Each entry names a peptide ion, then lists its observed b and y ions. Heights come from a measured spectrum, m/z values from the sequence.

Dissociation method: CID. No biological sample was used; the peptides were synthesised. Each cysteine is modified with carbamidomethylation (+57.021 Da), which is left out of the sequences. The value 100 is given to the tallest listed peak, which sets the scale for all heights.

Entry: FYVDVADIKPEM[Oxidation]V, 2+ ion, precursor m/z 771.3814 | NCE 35
265.1216 4 y2
311.1390 15 b2
394.1642 1 y3
410.2074 17 b3
424.2151 4 y7^2
491.2170 48 y4
509.2679 3 y9^2
525.2344 21 b4
526.2766 5 b9^2
616.3156 8 y11^2
619.3120 100 y5
624.3028 41 b5
639.3243 2 b11^2
695.3399 28 b6
697.8472 4 y12^2
712.8420 45 b12^2
732.3961 35 y6
810.3668 21 b7
847.4230 44 y7
918.4601 85 y8
923.4509 98 b8
1017.5285 13 y9
1051.5459 24 b9
1132.5554 26 y10
1148.5986 1 b10
1231.6239 23 y11
1277.6412 3 b11
1394.6873 1 y12
1424.6766 1 b12

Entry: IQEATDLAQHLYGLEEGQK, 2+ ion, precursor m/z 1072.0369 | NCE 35
332.1928 10 y3
371.1925 4 b3
442.2296 4 b4
461.2354 19 y4
518.7691 1 y9^2
543.2773 1 b5
554.2751 1 b10^2
587.2986 1 y10^2
590.2780 28 y5
651.3279 1 y11^2
658.3043 11 b6
686.8464 2 y12^2
692.3488 2 b12^2
703.3621 13 y6
743.3884 18 y13^2
760.3835 92 y7
771.3883 10 b7
777.4016 4 b14^2
800.9019 3 y14^2
841.9229 4 b15^2
842.4254 15 b8
851.4258 17 y15^2
906.4442 5 b16^2
923.4469 97 y8
934.9549 6 b17^2
970.4840 13 b9
998.9842 7 b18^2
1015.4949 6 y18^2
1036.5310 68 y9
1107.5430 36 b10
1173.5898 100 y10
1220.6270 73 b11
1301.6484 42 y11
1372.6855 78 y12
1383.6903 85 b12
1440.7118 16 b13
1485.7697 65 y13
1553.7958 51 b14
1600.7965 26 y14
1682.8384 35 b15
1701.8442 14 y15
1772.8813 8 y16
1811.8810 29 b16
1868.9025 5 b17
1901.9240 7 y17
1996.9611 5 b18

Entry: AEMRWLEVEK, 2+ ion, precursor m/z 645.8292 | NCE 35
201.0870 1 b2
276.1554 8 y2
309.1789 1 y5^2
332.1275 3 b3
375.2238 12 y3
394.1996 1 b6^2
402.2185 2 y6^2
458.7209 8 b7^2
480.2691 9 y7^2
488.2286 9 b4
504.2664 13 y4
508.2551 5 b8^2
545.7893 100 y8^2
610.3106 10 y9^2
617.3505 92 y5
674.3079 5 b5
787.3920 20 b6
803.4298 5 y6
916.4346 45 b7
959.5309 3 y7
1015.5030 41 b8
1090.5714 3 y8
1144.5455 41 b9
1219.6140 1 y9

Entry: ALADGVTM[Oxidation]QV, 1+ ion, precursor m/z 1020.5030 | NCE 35
371.1925 2 b4
393.1802 17 y3
428.2140 1 b5
494.2279 67 y4
527.2824 14 b6
593.2963 5 y5
628.3301 19 b7
650.3178 25 y6
765.3447 39 y7
775.3655 41 b8
836.3818 55 y8
903.4241 100 b9
949.4659 2 y9

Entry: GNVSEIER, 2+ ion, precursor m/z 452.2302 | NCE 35
172.0717 29 b2
175.1190 5 y1
271.1401 28 b3
273.6477 1 y4^2
304.1616 10 y2
317.1638 1 y5^2
358.1721 9 b4
366.6980 6 y6^2
417.2456 19 y3
423.7194 1 y7^2
487.2147 5 b5
546.2882 27 y4
600.2988 3 b6
633.3203 100 y5
729.3414 4 b7
732.3887 22 y6
846.4316 1 y7